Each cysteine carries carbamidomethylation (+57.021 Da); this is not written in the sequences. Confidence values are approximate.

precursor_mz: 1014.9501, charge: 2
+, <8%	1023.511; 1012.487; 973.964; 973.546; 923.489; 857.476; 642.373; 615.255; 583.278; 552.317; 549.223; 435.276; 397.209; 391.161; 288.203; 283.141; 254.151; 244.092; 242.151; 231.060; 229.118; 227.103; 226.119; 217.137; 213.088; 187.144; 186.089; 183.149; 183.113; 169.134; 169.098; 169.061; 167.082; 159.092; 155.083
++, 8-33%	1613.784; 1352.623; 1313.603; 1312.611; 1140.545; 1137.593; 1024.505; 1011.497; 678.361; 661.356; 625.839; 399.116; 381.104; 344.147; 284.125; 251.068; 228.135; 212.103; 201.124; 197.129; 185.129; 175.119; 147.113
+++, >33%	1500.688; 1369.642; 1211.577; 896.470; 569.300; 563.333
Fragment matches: 175.12 y1 +R; 288.20 y2 +L; 435.28 y3 +F; 563.33 y4 +Q; 678.36 y5 +D; 896.47 y7 +FA; 1011.50 y8 +D; 1140.55 y9 +E; 1211.58 y10 +A; 1312.61 y11 +T; 1369.64 y12 +G; 1500.69 y13 +M; 1613.78 y14 +L; 186.09 b2 +GQ; 1352.62 y12-NH3; 169.06 b2-NH3; 399.12 b4-NH3; 201.12 int. DL-CO; 229.12 int. DL; 344.15 int. N[Deamidated]DL; 391.16 int. DQF
Assignment: GQN[Deamidated]DLMGTAEDFADQFLR
Posterior probability: 0.90
Also possible: GQ[Deamidated]NDLMGTAEDFADQFLR (0.05)
Mods: deamidation on N3
Chemical formula: C86H129N23O32S
Mass error: -1.9 ppm
Explained intensity: 55%
Source protein: Surfeit locus protein 4 (SURF4, O15260)
Species: Homo sapiens
Precursor neutral mass: 2027.886 Da

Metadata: Sample: Homo sapiens. Sample conditions: material: colon mucosa biopsy; clinical group: rheumatoid arthritis, gastrointestinal healthy; method: label-free LC-MS/MS, Q Exactive Plus, positive DDA. Peptides were produced with trypsin as the protease. Fragmentation: HCD.